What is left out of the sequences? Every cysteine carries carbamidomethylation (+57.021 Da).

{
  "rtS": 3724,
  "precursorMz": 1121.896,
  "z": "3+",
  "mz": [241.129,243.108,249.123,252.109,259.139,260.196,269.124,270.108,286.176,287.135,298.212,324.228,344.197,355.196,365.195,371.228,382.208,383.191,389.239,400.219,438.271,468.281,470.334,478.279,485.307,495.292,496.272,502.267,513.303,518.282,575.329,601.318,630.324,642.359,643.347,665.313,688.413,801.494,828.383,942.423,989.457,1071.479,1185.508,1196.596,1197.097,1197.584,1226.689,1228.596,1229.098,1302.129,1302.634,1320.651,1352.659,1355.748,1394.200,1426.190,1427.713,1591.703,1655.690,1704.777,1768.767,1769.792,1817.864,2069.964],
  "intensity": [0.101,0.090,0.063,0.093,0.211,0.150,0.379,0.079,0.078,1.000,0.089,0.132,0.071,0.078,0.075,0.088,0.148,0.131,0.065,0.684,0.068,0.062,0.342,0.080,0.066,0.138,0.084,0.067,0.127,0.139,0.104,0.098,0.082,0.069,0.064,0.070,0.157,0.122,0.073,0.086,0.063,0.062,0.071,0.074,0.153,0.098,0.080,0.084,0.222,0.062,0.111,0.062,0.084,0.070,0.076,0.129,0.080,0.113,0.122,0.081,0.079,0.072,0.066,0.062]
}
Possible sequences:
* NTALLFTFPLINHLINNNQDQNYM(+15.99)EEIK (0.99)
Modifications: oxidation on M24; Formula: C150H231N39O47S; Calculated monoisotopic mass: 3362.6605 Da; Intensity explained: 80%; Observed mass: 3362.666 Da; Order taken from the database: N1-A3, P9-L14, N16-Q19, D20-Q21, I27-K28
What each peak is: y2 (260.196), y3 (389.239), y4 (518.282), y5 (665.313), y6 (828.383), y7 (942.423), y9 (1185.508), y13 (1655.690), y14 (1768.767), y20 2+ (1228.596), y21 2+ (1302.129), y22 2+ (1352.659), y23 2+ (1426.190), b3 (287.135), b4 (400.219), b5 (513.303), y3-H2O (371.228), y5-CH4SO (601.318), y13-CH4SO (1591.703), y14-CH4SO (1704.777), y15-CH4SO (1817.864), y20-CH4SO 2+ (1196.596), y22-CH4SO 2+ (1320.651), b3-H2O (269.124), b3-NH3 (270.108), b4-H2O (382.208), b4-NH3 (383.191), b5-H2O (495.292), b5-NH3 (496.272), b6-H2O (642.359), b6-NH3 (643.347), a3 (259.139), a5 (485.307), int NQ (243.108), int FT (249.123), int NH (252.109), int TAL (286.176), int ALL (298.212), int PLI (324.228), int INH (365.195), int PLIN (438.271), int LINH (478.279), int PLINH (575.329), int PLINHL (688.413), y20-CH4SO 2+ iso1 (1197.097), y20 2+ iso1 (1229.098), y21 2+ iso1 (1302.634)

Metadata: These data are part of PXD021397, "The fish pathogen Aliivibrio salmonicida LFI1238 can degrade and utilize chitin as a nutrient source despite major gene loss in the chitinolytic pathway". Sample organism: Aliivibrio salmonicida LFI1238. Sample details: strain: LFI1238; medium: minimal medium with 1% beta-chitin as sole carbon source; time: mid-exponential phase. Protein digestion was performed with trypsin. MS2 spectra: HCD, acquired on Q Exactive.